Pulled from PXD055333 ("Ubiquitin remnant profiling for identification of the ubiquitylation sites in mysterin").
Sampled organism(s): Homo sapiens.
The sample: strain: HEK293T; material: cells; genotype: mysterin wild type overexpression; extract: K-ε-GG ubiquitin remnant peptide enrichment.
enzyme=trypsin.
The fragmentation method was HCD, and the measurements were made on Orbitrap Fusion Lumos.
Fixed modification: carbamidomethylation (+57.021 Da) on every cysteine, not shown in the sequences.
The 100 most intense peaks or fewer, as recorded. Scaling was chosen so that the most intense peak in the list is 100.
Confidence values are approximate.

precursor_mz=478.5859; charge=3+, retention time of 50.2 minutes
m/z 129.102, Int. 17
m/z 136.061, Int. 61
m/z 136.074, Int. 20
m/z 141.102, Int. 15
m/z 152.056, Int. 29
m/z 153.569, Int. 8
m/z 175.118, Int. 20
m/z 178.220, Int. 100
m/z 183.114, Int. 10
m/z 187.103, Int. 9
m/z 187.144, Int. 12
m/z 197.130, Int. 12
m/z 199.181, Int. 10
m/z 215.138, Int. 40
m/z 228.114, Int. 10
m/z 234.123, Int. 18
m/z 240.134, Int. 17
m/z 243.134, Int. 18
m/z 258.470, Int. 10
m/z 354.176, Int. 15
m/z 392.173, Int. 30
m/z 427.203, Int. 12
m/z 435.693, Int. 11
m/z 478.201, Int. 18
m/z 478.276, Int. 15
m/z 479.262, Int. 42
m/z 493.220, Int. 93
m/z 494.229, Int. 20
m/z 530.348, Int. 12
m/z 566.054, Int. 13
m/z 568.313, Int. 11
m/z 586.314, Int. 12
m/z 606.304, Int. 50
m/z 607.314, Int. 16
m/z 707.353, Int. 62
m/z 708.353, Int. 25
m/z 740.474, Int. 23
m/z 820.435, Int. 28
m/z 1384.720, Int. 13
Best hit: IEEK[GG]ITLTCGR 99%
Mods: a diglycine remnant of ubiquitin on K4
Chemical formula: C59H104N18O21S
Precursor mass error: +1.0 ppm
Intensity explained: 40%
Bond coverage: 7 of 10
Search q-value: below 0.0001
Protein match: Coatomer subunit delta (ARCN1, P48444)
Residues: 278-288
Neutral mass: 1432.736 Da
Order not fixed by the main ion series: I1-E2, E3-K4, C9-G10
Fragment ions: 175.12 y(1); 215.14 a(2); 243.13 b(2); 354.18 y(6)++; 392.17 y(3); 493.22 y(4); 606.30 y(5); 707.35 y(6); 708.35 y(6) 13C; 820.44 y(7)